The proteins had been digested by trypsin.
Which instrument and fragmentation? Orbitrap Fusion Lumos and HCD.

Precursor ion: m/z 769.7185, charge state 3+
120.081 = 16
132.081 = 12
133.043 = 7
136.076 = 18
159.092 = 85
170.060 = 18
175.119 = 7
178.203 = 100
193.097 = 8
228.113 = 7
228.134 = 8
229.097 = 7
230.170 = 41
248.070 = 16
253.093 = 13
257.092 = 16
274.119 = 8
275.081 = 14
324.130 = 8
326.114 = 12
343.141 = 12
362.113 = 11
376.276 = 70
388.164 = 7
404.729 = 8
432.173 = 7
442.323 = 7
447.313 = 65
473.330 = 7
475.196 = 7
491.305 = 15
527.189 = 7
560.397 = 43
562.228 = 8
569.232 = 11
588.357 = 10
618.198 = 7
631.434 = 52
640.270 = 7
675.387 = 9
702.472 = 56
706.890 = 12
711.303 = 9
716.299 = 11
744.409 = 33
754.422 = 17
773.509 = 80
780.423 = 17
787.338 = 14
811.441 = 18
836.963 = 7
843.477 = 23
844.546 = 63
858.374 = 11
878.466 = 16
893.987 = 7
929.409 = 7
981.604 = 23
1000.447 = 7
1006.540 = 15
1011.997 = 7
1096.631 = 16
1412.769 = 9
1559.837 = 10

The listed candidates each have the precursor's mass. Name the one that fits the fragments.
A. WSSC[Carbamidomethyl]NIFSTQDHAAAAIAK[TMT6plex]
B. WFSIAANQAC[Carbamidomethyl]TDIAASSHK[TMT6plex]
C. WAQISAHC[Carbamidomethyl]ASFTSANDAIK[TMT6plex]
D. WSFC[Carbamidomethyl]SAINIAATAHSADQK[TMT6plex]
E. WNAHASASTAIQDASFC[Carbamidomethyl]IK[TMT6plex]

A, which is WSSC[Carbamidomethyl]NIFSTQDHAAAAIAK[TMT6plex]. Per candidate, the matched b and y ions number 17 for A, 1 for B, 2 for C, 2 for D and 1 for E.

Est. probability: 99%
Assignments: {"120.08": "F immonium", "133.04": "C(cam) immonium", "159.09": "W immonium", "228.13": "internal NI", "230.17": "whole tag", "248.07": "internal SC[Carbamidomethyl]", "253.09": "internal DH", "274.12": "b2+", "275.08": "internal C[Carbamidomethyl]N", "324.13": "internal DHA", "343.14": "b3-H2O+", "362.11": "internal SC[Carbamidomethyl]N", "376.28": "y1+", "388.16": "internal C[Carbamidomethyl]NI", "432.17": "internal STQD", "447.31": "y2+", "475.20": "internal SC[Carbamidomethyl]NI", "491.31": "y8++", "560.40": "y3+", "618.20": "b5-NH3+", "631.43": "y4+", "702.47": "y5+", "706.89": "y12++", "773.51": "y6+", "780.42": "y13++", "836.96": "y14++", "844.55": "y7+", "893.99": "y15++", "981.60": "y8+", "1096.63": "y9+", "1412.77": "y12+", "1559.84": "y13+"}